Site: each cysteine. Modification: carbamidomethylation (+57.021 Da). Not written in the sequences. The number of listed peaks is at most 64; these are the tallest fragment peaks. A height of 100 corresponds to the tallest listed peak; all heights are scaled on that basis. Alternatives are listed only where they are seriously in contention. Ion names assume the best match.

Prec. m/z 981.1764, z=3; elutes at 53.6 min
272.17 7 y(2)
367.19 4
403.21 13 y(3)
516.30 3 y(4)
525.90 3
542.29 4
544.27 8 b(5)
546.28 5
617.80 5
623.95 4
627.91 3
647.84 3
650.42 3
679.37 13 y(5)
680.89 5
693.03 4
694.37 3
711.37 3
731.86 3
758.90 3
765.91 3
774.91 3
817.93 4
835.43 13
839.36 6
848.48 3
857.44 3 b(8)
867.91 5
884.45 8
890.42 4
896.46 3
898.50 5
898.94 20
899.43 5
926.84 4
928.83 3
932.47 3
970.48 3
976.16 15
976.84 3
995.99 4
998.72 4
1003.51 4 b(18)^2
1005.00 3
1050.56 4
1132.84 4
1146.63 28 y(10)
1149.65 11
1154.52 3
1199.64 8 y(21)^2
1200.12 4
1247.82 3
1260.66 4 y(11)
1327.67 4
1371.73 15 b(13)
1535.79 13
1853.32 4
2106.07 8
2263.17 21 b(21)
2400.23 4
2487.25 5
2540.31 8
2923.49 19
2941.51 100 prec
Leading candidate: TSQNIANKPVNGFYFNPLTGVYLMPR, probability 90%
Theoretical neutral mass: 2940.4956 Da; Error: +4.0 ppm; Matched intensity: 46%; Bonds covered: 10 of 25; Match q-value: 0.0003; Protein match: SusC-like TonB-dependent receptor (Fjoh_4559, A5FB67); Protein positions: 368-393; Organism: Flavobacterium johnsoniae; Termini: one end was not made by the enzyme

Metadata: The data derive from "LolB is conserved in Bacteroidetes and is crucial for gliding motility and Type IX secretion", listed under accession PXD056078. The sample was sourced from Flavobacterium johnsoniae. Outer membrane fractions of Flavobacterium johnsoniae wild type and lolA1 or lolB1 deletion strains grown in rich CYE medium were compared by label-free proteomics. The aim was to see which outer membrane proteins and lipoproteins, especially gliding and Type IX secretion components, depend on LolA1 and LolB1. The proteins were cleaved with trypsin. Instrument = timsTOF Pro.